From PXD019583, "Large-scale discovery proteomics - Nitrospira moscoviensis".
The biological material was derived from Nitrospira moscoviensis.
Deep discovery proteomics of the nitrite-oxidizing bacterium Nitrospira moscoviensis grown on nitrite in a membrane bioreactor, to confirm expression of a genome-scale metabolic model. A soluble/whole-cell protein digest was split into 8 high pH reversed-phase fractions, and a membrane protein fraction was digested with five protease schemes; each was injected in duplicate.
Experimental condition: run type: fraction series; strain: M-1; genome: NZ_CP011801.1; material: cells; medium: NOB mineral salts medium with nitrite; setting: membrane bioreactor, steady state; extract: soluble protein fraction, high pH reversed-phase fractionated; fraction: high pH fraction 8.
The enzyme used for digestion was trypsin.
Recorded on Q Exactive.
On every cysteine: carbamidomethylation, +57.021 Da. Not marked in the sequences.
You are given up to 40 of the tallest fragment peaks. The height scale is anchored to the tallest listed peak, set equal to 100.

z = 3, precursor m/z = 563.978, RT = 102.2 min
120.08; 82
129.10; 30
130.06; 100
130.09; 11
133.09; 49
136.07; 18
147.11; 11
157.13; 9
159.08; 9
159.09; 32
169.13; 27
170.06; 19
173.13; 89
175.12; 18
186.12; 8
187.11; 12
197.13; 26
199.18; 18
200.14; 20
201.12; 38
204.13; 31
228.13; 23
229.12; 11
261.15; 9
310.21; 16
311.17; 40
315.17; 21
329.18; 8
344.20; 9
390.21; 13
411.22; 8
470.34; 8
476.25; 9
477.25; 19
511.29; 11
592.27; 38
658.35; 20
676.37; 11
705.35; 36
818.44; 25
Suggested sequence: SLNLTFPVLIDSWGK
Probability correct: 99%
Next best: none
Elemental formula: C80H124N18O22 | Intensity explained: 73% | Bond coverage: 10 of 14 | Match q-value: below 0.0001 | Source protein: Thiol-disulfide oxidoreductase ResA (resA, A0A0K2G859) | Residues: 131-145 | Organism: Nitrospira moscoviensis | Stretches of unproven order: S1-L2, L4-F6, P7-V8
Fragment ions: 120.08 = imm. F | 129.10 = y1-H2O | 130.09 = y1-NH3 | 147.11 = y1 | 159.09 = imm. W | 169.13 = int PV-CO | 173.13 = a2 | 186.12 = y2-H2O | 187.11 = y2-NH3 | 197.13 = int PV | 200.14 = int LN-CO | 201.12 = b2 | 204.13 = y2 | 228.13 = int LN | 229.12 = int ID | 310.21 = int PVL | 311.17 = int NLT-H2O | 315.17 = b3 | 329.18 = int NLT | 344.20 = int FPV | 390.21 = y3 | 411.22 = b4-NH3 | 477.25 = y4 | 511.29 = b5-H2O | 592.27 = y5 | 658.35 = b6-H2O | 676.37 = b6 | 705.35 = y6 | 818.44 = y7